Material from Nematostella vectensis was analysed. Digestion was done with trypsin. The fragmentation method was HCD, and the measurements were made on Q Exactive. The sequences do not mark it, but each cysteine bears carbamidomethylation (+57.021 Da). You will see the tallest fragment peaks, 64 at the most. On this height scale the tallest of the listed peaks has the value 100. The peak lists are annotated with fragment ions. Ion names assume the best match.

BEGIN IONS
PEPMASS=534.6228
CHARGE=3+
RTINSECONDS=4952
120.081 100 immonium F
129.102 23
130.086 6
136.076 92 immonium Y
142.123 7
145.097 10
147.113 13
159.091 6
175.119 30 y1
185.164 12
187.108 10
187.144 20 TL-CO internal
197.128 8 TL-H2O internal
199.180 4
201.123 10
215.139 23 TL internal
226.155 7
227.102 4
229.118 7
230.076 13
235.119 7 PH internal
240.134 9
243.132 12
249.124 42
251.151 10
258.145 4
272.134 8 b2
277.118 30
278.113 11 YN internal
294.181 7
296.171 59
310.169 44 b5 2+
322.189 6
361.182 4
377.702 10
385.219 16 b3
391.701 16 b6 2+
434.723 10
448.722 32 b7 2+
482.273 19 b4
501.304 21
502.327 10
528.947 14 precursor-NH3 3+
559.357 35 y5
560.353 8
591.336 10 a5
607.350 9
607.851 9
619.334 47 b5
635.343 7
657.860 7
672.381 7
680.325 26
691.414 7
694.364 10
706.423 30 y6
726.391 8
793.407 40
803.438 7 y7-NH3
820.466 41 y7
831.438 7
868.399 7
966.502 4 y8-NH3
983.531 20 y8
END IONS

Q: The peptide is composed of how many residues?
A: 13 amino acid residues.

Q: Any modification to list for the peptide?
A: No modification to report.

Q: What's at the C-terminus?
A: It is arginine (R).

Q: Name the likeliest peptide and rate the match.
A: DRIPHYNFGTLLR
Reliability: 0.99

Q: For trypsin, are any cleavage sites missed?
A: After R2; 1 in total.